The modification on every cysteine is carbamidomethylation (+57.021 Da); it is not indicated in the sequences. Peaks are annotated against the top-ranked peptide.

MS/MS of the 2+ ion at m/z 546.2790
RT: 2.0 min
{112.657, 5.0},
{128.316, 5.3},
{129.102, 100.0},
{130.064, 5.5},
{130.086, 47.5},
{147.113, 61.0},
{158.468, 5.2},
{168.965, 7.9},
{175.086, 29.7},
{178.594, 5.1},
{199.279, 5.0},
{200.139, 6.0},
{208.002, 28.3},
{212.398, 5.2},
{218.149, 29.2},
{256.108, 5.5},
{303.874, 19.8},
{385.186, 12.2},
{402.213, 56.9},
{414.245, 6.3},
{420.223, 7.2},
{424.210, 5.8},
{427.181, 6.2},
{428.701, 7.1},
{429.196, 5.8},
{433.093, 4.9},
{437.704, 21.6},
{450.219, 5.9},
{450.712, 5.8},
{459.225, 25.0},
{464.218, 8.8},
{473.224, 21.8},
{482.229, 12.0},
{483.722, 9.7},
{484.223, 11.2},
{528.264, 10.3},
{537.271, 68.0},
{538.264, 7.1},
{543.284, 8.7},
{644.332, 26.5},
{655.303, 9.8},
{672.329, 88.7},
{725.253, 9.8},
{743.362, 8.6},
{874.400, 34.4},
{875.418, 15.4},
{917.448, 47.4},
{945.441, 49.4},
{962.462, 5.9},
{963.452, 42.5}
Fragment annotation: 147.113 = y1 +K, 218.149 = y2 +A, 420.223 = y3 +W(ox), 963.452 = y7, 482.229 = y7^2+, 414.245 = b3 +KER, 543.284 = b4 +E, 672.329 = b5 +E, 874.400 = b6 +W(ox), 437.704 = b6^2+, 945.441 = b7 +A, 473.224 = b7^2+, 129.102 = y1-18, 130.086 = y1-17, 200.139 = y2-18, 402.213 = y3-18, 655.303 = b5-17, 428.701 = b6-18^2+, 429.196 = b6-17^2+, 464.218 = b7-18^2+, 644.332 = a5, 917.448 = a7, 537.271 = precursor-18^2+
Best match: KEREEW(ox)AK 0.90
Calculated mass: 1090.5407 Da
Mass error: +2.5 ppm
Explained intensity: 74%
Bond coverage: 6 of 7
Protein match: Cytochrome b-c1 complex subunit 7 (UQCRB, P14927)
Protein positions: 103-110
Protein's organism: Homo sapiens
Order not shown by the fragments: E2-R3

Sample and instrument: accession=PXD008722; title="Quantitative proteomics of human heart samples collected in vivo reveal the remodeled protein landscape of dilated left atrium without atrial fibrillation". Taxonomy: Homo sapiens. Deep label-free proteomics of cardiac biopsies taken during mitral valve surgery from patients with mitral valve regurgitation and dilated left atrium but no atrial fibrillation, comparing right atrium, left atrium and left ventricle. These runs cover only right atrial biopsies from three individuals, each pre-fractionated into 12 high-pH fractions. Experimental condition: material: right atrium biopsy; clinical group: mitral valve regurgitation; fraction: 6. Peptides were generated by digestion with trypsin. Note that the data were acquired on Q Exactive with HCD fragmentation.